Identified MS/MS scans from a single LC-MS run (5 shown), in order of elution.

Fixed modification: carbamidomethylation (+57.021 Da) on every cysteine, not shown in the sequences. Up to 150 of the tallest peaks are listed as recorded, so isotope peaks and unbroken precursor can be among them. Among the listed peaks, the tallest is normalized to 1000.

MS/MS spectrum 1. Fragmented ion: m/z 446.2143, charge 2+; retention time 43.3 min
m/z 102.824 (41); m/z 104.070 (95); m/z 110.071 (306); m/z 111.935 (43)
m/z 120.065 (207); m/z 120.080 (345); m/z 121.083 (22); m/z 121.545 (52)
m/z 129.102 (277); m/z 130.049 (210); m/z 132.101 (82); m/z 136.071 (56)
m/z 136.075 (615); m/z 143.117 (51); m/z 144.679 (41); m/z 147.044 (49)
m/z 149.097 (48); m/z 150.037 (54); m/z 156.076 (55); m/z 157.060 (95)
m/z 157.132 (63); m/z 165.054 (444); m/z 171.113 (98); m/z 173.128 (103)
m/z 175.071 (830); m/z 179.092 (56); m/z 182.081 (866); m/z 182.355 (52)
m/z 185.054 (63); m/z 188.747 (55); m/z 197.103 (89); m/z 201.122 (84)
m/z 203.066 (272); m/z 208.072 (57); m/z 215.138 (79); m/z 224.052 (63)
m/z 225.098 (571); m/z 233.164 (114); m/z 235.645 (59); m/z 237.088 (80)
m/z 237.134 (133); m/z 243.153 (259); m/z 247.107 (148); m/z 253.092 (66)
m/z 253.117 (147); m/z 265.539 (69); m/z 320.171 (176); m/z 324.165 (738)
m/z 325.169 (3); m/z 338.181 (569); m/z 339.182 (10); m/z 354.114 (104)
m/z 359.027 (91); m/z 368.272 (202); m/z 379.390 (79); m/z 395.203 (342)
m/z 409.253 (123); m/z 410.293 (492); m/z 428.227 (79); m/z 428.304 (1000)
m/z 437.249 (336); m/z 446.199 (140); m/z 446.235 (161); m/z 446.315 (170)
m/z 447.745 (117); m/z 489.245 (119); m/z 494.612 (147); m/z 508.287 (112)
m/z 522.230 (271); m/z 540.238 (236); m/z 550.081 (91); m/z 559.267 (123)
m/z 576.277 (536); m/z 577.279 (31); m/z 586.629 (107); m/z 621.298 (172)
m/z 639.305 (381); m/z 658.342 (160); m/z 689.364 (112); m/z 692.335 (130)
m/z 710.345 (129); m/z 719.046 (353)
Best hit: DSISHVAY, 0.95
Error: +0.7 ppm
Source protein: Transformation/transcription domain-associated protein (TRRAP, Q9Y4A5)
Stretches of unproven order: D1-S2
Labelled peaks: y(1) at 182.081 | y(2) at 253.117 | y(4) at 489.245 | y(5) at 576.277 | y(6) at 689.364 | b(2) at 203.066 | b(5) at 540.238 | b(6) at 639.305 | b(7) at 710.345 | b(2)-H2O at 185.054 | b(5)-H2O at 522.230 | b(6)-H2O at 621.298 | b(7)-H2O at 692.335 | a(2) at 175.071 | ISH-H2O internal at 320.171 | SHV internal at 324.165 | ISH internal at 338.181 | SHVA internal at 395.203 | ISHV internal at 437.249 | imm H at 110.071 | imm Y at 136.075 | SHV internal+i at 325.169 | ISH internal+i at 339.182 | y(5)+i at 577.279

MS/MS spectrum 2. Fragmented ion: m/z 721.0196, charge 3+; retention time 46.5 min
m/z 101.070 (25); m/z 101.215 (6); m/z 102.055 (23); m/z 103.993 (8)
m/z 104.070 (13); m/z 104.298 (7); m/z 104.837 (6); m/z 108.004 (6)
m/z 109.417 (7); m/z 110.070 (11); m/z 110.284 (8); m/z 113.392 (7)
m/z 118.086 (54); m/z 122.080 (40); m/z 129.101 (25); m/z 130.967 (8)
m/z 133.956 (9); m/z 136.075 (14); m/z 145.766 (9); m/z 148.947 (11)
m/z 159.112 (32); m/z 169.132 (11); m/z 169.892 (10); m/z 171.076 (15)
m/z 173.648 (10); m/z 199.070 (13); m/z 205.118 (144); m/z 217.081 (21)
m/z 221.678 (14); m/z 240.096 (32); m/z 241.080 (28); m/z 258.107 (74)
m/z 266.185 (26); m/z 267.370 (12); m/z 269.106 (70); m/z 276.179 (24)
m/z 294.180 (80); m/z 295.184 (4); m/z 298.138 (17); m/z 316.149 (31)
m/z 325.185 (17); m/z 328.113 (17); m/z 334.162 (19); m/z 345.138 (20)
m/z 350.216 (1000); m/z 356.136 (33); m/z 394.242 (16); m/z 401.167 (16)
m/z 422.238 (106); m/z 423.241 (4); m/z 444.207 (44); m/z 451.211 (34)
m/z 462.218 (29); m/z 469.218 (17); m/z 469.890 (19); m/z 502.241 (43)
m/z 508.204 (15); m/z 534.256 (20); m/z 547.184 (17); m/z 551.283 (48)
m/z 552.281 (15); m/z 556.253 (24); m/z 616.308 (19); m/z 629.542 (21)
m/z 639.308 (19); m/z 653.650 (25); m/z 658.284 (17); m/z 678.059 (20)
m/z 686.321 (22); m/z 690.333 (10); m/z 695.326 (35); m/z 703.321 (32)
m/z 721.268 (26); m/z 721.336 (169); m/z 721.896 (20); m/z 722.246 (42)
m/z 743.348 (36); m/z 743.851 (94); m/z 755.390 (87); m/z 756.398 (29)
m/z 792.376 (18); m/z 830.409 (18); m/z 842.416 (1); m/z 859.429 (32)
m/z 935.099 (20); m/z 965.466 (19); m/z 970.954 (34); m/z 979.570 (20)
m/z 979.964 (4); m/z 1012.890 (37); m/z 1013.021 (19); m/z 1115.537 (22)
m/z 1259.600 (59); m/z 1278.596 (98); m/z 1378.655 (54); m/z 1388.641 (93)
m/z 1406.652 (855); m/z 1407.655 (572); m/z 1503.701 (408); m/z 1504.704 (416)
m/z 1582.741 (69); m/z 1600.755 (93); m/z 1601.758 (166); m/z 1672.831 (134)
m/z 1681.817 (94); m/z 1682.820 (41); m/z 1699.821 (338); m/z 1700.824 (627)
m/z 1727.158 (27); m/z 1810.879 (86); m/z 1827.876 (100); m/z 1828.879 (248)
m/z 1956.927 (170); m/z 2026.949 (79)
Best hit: ETGAKVERADGYEPPVQESV, 0.90
Error: +1.6 ppm
Source protein: Small ribosomal subunit protein eS1 (RPS3A, P61247)
Stretches of unproven order: E1-Y12
Labelled peaks: y(1) at 118.086 | y(2) at 205.118 | y(3) at 334.162 | y(4) at 462.218 | y(7) at 755.390 | b(12)^2 at 639.308 | b(13) at 1406.652 | b(14) at 1503.701 | b(15) at 1600.755 | b(16) at 1699.821 | b(17) at 1827.876 | b(18) at 1956.927 | y(3)-H2O at 316.149 | y(4)-H2O at 444.207 | b(12)-H2O at 1259.600 | b(13)-H2O at 1388.641 | b(14)-H2O^2 at 743.348 | b(15)-H2O at 1582.741 | b(16)-H2O at 1681.817 | a(1) at 102.055 | a(13) at 1378.655 | ES-H2O internal at 199.070 | ES internal at 217.081 | QE-H2O internal at 240.096 | QE internal at 258.107 | PPV internal at 294.180 | PVQ internal at 325.185 | QES internal at 345.138 | PPVQ internal at 422.238 | PPVQE internal at 551.283 | imm Q at 101.070 | imm Y at 136.075 | PPV internal+i at 295.184 | PPVQ internal+i at 423.241 | PPVQE internal+i at 552.281 | y(7)+i at 756.398 | b(13)+i at 1407.655 | b(14)+i at 1504.704 | b(15)+i at 1601.758 | b(16)-H2O+i at 1682.820 | b(16)+i at 1700.824

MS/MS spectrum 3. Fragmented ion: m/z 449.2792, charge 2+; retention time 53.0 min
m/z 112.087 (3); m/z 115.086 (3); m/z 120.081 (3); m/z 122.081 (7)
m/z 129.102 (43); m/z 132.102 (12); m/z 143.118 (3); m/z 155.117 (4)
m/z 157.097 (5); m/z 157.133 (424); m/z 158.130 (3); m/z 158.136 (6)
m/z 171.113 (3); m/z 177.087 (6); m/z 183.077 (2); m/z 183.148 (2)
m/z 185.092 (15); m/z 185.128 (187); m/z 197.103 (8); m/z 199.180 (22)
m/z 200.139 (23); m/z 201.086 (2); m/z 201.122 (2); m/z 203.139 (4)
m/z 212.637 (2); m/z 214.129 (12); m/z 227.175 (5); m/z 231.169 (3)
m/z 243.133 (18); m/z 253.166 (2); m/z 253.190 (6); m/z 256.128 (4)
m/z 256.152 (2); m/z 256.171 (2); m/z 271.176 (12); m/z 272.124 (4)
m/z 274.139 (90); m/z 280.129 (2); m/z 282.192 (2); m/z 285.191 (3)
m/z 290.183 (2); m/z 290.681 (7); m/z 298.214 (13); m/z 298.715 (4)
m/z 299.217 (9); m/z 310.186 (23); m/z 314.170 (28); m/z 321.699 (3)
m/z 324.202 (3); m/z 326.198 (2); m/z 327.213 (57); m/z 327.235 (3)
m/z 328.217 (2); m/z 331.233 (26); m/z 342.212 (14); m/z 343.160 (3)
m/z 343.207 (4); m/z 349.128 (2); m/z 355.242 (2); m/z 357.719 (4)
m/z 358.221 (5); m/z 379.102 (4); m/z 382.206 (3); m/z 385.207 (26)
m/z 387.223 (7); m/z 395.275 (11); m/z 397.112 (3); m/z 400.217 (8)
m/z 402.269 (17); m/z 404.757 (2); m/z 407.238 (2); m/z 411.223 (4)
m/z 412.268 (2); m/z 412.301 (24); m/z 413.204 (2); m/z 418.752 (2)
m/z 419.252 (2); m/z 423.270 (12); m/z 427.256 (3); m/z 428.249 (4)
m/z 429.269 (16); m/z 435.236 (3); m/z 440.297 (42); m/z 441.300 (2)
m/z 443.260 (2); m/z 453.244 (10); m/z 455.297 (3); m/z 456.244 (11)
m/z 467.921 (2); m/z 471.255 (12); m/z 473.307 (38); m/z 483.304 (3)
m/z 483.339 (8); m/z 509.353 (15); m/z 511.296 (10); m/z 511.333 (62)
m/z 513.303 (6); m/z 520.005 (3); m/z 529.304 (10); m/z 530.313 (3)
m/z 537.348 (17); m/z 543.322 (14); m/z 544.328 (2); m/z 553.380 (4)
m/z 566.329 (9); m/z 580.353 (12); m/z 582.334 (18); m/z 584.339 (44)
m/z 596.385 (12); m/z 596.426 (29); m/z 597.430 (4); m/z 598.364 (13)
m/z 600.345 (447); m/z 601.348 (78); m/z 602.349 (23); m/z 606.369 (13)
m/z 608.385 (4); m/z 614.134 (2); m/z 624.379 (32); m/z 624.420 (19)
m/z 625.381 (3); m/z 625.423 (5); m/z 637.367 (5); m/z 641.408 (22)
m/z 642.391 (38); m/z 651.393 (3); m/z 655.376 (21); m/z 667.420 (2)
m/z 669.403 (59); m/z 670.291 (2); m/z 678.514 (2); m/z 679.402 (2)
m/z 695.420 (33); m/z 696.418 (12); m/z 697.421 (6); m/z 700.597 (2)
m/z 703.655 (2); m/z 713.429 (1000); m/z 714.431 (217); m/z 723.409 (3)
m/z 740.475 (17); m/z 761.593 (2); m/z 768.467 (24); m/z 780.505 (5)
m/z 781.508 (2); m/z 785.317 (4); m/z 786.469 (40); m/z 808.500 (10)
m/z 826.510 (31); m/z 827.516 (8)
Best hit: ALLGRIPSA, 0.99
Error: -0.6 ppm
Source protein: ATP synthase F(1) complex subunit beta, mitochondrial (ATP5F1B, P06576)
Stretches of unproven order: none
Labelled peaks: y(2) at 177.087 | y(3) at 274.139 | y(4) at 387.223 | y(5) at 543.322 | y(6) at 600.345 | y(7) at 713.429 | y(8) at 826.510 | b(2) at 185.128 | b(3) at 298.214 | b(5) at 511.333 | b(5)^2 at 256.171 | b(6) at 624.420 | b(8) at 808.500 | b(8)^2 at 404.757 | y(3)-H2O at 256.128 | y(6)-H2O at 582.334 | y(7)-H2O at 695.420 | a(2) at 157.133 | a(5) at 483.339 | a(6) at 596.426 | a(8) at 780.505 | LG-CO internal at 143.118 | PS-CO internal at 157.097 | LG internal at 171.113 | PS internal at 185.092 | LL-CO internal at 199.180 | GR internal at 214.129 | LL internal at 227.175 | LGR internal at 327.213 | LLGR internal at 440.297 | imm R-NH3 at 112.087 | a(2)+i at 158.136 | LGR internal+i at 328.217 | LLGR internal+i at 441.300 | y(5)+i at 544.328 | a(6)+i at 597.430 | y(6)+i at 601.348 | y(6)+2i at 602.349 | b(6)+i at 625.423 | y(7)-H2O+i at 696.418 | y(7)-H2O+2i at 697.421 | y(7)+i at 714.431 | a(8)+i at 781.508 | y(8)+i at 827.516

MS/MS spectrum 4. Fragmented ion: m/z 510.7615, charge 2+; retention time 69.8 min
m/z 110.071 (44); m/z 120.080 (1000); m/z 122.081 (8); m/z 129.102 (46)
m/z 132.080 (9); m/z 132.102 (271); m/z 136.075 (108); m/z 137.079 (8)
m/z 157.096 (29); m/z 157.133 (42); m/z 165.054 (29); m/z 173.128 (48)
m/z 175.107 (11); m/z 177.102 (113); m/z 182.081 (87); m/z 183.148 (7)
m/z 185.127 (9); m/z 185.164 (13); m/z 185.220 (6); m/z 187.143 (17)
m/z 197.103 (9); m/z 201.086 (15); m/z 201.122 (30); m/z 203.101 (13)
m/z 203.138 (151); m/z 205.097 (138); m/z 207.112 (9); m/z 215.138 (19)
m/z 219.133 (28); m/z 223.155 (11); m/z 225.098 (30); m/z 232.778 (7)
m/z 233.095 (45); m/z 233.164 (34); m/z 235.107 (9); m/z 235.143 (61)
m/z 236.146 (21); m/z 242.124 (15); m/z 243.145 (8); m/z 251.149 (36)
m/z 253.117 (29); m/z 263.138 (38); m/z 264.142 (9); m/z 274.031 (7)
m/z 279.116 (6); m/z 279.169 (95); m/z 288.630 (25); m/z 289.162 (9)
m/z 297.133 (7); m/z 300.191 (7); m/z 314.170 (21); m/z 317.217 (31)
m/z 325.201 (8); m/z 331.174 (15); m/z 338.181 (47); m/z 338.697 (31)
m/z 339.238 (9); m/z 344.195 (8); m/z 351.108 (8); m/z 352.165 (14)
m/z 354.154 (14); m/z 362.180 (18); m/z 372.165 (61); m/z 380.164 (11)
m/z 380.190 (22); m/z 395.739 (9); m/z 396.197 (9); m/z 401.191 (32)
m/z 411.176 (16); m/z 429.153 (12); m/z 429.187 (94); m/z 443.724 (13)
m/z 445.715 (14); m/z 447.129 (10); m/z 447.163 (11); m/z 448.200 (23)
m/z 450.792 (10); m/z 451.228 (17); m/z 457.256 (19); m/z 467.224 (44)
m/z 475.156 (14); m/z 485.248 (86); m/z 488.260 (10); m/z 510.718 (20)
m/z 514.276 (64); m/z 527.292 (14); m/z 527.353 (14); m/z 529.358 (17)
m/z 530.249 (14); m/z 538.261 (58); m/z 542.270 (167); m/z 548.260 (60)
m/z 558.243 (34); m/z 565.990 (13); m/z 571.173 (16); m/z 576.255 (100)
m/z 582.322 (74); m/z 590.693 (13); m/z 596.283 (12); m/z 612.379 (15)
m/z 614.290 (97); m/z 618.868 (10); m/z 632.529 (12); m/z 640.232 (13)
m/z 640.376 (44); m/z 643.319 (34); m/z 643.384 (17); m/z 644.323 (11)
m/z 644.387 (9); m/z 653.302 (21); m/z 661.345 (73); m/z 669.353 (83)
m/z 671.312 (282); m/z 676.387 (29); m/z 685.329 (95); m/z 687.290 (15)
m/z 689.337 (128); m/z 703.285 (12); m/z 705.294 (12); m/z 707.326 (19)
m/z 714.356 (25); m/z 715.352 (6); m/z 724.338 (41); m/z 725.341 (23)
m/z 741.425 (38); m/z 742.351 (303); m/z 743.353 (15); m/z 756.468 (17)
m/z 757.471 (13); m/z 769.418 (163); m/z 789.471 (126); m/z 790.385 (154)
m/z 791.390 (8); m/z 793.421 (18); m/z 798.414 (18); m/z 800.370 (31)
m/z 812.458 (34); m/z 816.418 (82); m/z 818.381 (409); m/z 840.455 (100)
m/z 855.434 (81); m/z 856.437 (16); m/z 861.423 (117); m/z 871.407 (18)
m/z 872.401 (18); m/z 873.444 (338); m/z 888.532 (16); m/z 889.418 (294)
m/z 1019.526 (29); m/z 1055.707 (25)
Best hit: FGFSHLEAL, 0.99
Error: +0.8 ppm
Source protein: Ubiquitin thioesterase OTUB1 (OTUB1, Q96FW1)
Stretches of unproven order: none
Labelled peaks: y(1) at 132.102 | y(2) at 203.138 | y(5) at 582.322 | y(6) at 669.353 | y(7) at 816.418 | y(8) at 873.444 | b(2) at 205.097 | b(3) at 352.165 | b(5) at 576.255 | b(5)^2 at 288.630 | b(6) at 689.337 | b(7) at 818.381 | b(8) at 889.418 | y(2)-H2O at 185.127 | y(3)-H2O at 314.170 | y(7)-H2O at 798.414 | y(8)-H2O at 855.434 | b(5)-H2O at 558.243 | b(7)-H2O at 800.370 | b(8)-H2O at 871.407 | a(2) at 177.102 | a(5) at 548.260 | a(6) at 661.345 | a(7) at 790.385 | a(8) at 861.423 | SH-CO internal at 197.103 | EA internal at 201.086 | FS-CO internal at 207.112 | HL-CO internal at 223.155 | SH internal at 225.098 | FS internal at 235.107 | HL internal at 251.149 | SHL internal at 338.181 | FSH-H2O internal at 354.154 | HLE-H2O internal at 362.180 | FSH internal at 372.165 | HLE internal at 380.190 | GFSH internal at 429.187 | HLEA internal at 451.228 | SHLE internal at 467.224 | FSHL internal at 485.248 | imm H at 110.071 | imm F at 120.080 | a(7)+i at 791.390 | y(8)-H2O+i at 856.437

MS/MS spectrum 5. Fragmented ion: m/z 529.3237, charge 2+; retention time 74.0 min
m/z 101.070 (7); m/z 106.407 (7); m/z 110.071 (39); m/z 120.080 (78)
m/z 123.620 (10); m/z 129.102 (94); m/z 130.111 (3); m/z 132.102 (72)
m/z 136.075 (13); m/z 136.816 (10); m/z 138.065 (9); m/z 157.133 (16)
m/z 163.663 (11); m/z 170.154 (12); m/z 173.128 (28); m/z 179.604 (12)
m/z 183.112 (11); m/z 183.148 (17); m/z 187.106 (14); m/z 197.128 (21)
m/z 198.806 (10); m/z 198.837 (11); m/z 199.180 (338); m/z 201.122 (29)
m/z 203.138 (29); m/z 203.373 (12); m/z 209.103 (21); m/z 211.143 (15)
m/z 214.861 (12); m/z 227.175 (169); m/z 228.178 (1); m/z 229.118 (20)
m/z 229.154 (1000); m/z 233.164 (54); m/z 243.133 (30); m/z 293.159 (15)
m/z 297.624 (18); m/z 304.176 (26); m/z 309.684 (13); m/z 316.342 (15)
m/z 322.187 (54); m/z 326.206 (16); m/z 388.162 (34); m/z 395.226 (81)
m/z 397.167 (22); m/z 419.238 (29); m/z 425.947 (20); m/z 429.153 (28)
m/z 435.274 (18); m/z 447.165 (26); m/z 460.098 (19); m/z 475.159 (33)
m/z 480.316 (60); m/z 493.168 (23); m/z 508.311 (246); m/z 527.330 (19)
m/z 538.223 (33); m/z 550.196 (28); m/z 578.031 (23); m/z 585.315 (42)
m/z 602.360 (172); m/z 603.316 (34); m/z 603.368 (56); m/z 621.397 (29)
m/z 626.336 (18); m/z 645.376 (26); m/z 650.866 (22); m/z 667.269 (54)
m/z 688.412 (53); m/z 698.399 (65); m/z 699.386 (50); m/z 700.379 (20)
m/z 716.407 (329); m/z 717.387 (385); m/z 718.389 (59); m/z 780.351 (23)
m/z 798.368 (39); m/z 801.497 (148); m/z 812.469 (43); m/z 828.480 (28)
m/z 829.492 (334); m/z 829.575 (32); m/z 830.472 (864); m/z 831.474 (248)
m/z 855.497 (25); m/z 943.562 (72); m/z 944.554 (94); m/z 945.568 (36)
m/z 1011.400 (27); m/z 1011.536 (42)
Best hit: HALPPSLIPL, 0.99
Error: -0.3 ppm
Source protein: E3 ubiquitin-protein ligase RNF213 (RNF213, Q63HN8)
Stretches of unproven order: H1-A2, P5-L7
Labelled peaks: y(1) at 132.102 | y(2) at 229.154 | b(2) at 209.103 | b(3) at 322.187 | b(4) at 419.238 | b(7) at 716.407 | b(8) at 829.492 | y(2)-H2O at 211.143 | y(6)-H2O at 621.397 | b(3)-H2O at 304.176 | b(6)-H2O at 585.315 | b(6)-H2O^2 at 293.159 | b(7)-H2O at 698.399 | a(7) at 688.412 | a(8) at 801.497 | LPPS internal at 395.226 | PPSLI internal at 508.311 | imm H at 110.071

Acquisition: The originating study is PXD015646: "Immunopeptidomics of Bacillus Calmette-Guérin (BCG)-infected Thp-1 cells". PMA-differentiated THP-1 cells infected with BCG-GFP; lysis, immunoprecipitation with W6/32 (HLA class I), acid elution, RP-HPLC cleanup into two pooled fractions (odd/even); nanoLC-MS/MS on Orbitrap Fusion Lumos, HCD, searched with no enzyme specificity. Note that the peptides were measured with no protease digestion. The instrument used was Orbitrap Fusion Lumos.